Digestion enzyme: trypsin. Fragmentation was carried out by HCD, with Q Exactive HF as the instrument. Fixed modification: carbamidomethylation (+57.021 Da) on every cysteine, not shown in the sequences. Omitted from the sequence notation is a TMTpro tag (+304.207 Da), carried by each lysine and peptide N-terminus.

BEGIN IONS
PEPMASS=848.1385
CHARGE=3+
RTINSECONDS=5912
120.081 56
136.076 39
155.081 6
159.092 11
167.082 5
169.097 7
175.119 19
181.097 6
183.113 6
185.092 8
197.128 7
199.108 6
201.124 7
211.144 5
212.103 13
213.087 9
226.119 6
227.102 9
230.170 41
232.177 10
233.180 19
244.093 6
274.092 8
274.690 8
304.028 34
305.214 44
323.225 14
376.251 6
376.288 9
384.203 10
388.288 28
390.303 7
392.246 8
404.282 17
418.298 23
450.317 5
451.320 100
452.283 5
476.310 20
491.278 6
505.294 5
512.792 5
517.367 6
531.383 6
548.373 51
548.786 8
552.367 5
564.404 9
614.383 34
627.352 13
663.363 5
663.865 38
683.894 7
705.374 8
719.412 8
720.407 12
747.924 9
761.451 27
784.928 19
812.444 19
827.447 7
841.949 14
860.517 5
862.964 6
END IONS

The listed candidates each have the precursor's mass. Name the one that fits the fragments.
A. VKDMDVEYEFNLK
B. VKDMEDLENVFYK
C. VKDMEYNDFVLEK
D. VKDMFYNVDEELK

Choose B, VKDMEDLENVFYK.

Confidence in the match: 0.99
Peak assignments: 451.320 y1, 120.081 imm(F), 305.214 intact tag, 136.076 imm(Y), 663.865 b6^2, 614.383 y2, 761.451 y3, 476.310 b3^2, 784.928 b8^2, 404.282 b1, 841.949 b9^2, 720.407 b7^2, 376.288 a1, 860.517 y4